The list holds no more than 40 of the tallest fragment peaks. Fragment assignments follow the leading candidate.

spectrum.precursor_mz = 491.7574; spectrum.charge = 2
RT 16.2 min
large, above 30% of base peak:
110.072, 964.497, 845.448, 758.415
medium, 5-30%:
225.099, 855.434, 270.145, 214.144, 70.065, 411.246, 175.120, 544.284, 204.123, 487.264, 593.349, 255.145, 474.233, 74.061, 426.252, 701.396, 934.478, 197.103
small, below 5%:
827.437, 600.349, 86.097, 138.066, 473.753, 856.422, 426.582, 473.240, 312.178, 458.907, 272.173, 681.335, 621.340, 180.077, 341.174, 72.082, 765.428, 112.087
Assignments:
mz,ion
175.120,y1 +R
272.173,y2 +P
487.264,y4 +SQ
600.349,y5 +I
701.396,y6 +T
758.415,y7 +G
845.448,y8 +S
225.099,b2 +HS
255.145,y2-NH3
827.437,y8-H2O
197.103,a2
70.065,imm(P)
74.061,imm(T)
86.097,imm(L/I)
110.072,imm(H)
112.087,imm(R-NH3)
Putative peptide: HSGTISQPR
Match probability: 99%
Modified residues: none; Elemental formula: C40H67N15O14; Monoisotopic mass: 981.4992 Da; Error: +1.1 ppm; Matched intensity: 59%; Backbone bonds with an ion: 7 of 8; Observed mass: 981.500 Da

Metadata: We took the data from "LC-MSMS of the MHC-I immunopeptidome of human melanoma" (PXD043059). Source organism: Homo sapiens. Tissue or cell lysis in CHAPS buffer, MHC I immunoprecipitation with W6/32 antibody beads, acid elution, C18 stage-tip peptide isolation; nanoLC-MS/MS on Orbitrap (Q Exactive HF / HF-X), positive mode, data-dependent acquisition. No protease was used to prepare these peptides.